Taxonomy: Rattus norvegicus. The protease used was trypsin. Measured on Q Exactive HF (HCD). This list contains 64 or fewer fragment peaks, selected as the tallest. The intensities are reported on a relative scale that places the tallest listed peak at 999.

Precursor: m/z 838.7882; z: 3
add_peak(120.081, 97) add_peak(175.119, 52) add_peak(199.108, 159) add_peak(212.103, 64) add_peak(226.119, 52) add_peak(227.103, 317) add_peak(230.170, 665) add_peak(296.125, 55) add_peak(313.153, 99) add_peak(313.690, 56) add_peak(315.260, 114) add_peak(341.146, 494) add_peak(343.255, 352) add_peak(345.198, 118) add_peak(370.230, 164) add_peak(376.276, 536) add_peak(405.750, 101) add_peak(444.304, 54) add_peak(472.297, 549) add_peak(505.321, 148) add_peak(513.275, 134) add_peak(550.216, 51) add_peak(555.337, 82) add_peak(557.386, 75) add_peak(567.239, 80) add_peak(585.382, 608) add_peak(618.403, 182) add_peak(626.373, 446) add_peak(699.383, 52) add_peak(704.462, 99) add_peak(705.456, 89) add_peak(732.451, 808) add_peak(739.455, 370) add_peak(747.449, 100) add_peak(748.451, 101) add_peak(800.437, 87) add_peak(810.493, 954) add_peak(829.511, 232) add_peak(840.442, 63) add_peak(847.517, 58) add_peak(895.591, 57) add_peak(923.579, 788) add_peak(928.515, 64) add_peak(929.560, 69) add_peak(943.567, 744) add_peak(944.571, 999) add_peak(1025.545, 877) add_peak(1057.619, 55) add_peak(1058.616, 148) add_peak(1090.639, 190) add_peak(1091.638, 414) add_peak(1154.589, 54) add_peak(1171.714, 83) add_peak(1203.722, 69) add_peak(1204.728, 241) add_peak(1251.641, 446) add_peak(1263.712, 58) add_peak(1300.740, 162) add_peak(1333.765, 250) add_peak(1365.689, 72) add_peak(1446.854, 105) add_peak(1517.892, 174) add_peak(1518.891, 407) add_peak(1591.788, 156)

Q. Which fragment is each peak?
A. 175.119: y1 | 699.383: y5 | 800.437: y6 | 1025.545: y9 | 513.275: y9^2+ | 1154.589: y10 | 1251.641: y11 | 1365.689: y12 | 1591.788: y14 | 345.198: b1 | 555.337: b3 | 626.373: b4 | 739.455: b5 | 810.493: b6 | 923.579: b7 | 1263.712: b10 | 226.119: PGA internal | 341.146: PEN internal | 567.239: PENPE internal | 120.081: imm F | 230.170: tag ion

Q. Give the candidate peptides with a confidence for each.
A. [TMT6plex]-DPLALALPENPEPGATLYTFR [confident, 99%]
Looks chimeric with: [TMT6plex]-LELFPVELEK[TMT6plex] (2+), giving 376.276: y1 | 472.297: b2 | 505.321: y2 | 585.382: b3 | 618.403: y3 | 732.451: b4 | 747.449: y4 | 943.567: y6 | 1057.619: b7 | 1090.639: y7 | 1203.722: y8